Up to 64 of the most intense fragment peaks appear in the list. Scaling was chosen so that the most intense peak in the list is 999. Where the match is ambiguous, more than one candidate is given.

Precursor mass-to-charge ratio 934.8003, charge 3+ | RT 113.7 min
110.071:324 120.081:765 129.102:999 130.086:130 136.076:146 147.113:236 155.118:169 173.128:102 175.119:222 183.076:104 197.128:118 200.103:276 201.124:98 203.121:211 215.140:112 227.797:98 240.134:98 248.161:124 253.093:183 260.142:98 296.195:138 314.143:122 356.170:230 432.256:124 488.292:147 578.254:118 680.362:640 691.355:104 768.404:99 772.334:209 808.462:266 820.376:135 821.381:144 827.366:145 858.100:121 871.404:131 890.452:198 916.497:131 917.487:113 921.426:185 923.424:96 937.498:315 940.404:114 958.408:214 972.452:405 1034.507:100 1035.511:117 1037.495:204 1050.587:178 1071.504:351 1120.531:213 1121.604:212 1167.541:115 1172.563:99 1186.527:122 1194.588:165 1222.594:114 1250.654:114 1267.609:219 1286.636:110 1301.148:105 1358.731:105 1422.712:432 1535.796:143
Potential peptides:
1. VMKGVDDLDFFIGDEAIEKPTYATK | 0.99
Chemical formula: C127H196N28O41S
Calculated monoisotopic mass: 2801.3833 Da
Error: -1.5 ppm
Intensity explained: 49%
Cleavages seen: 13 of 24
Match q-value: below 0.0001
Protein: Actin-related protein 3 (Actr3, Q99JY9)
Taxon: Mus musculus
Neutral mass: 2801.379 Da
Stretches of unproven order: V1-M2, G4-F10, G13-D14, P20-A23
Fragment matches: 120.081: imm F, 129.102: y1-H2O, 130.086: y1-NH3, 136.076: imm Y, 147.113: y1, 200.103: b4-NH3 2+, 203.121: a2, 248.161: y2, 680.362: y6, 768.404: y14 2+, 808.462: y7, 858.100: y23 3+, 937.498: y8, 1050.587: y9, 1120.531: b10, 1121.604: y10, 1222.594: y22 2+, 1250.654: y11, 1267.609: b11, 1286.636: y23 2+, 1422.712: y13, 1535.796: y14

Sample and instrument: The sample was sourced from Mus musculus. FASP digestion (TCEP reduction, iodoacetamide alkylation, trypsin/LysC), C18 StageTip desalting; nanoLC on 50 cm C18 column, 150 min gradient, Orbitrap Exploris 480, data-dependent HCD acquisition, label-free quantification. Proteins were subjected to digestion with trypsin. Setup: Orbitrap Exploris 480, HCD.